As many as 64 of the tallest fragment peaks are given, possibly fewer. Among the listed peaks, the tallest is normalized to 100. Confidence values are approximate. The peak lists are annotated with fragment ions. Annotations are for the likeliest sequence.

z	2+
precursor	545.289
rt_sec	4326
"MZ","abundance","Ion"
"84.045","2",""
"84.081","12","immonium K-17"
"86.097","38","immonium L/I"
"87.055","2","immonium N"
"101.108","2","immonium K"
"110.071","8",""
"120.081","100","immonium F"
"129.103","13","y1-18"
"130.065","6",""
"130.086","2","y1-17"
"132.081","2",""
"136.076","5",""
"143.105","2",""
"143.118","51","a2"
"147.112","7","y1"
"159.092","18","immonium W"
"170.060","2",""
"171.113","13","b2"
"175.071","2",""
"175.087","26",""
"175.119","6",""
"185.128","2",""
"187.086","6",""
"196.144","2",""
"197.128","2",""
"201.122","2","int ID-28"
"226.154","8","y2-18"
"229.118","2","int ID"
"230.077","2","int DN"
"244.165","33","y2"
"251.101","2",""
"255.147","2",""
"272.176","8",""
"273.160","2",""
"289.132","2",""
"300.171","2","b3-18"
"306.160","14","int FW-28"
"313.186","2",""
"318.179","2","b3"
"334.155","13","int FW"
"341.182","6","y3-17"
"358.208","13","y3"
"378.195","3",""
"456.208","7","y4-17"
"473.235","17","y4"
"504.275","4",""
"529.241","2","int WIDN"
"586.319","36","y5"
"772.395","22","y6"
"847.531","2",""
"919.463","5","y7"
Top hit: GIFWIDNPK
Probability correct: 65%
Other contenders: GIFWLDNPK (confidence 35%)
Measured neutral mass: 1088.563 Da

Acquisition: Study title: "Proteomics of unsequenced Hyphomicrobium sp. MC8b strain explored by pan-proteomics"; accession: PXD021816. The sample analysed here came from Hyphomicrobium sp. MC8b. Experimental condition: strain: MC8b; material: cells; medium: mineral minimal medium; time: exponential phase; genome: PRJEB40967. The peptides come from proteins digested with trypsin. Mass spectrometer used: Q Exactive HF.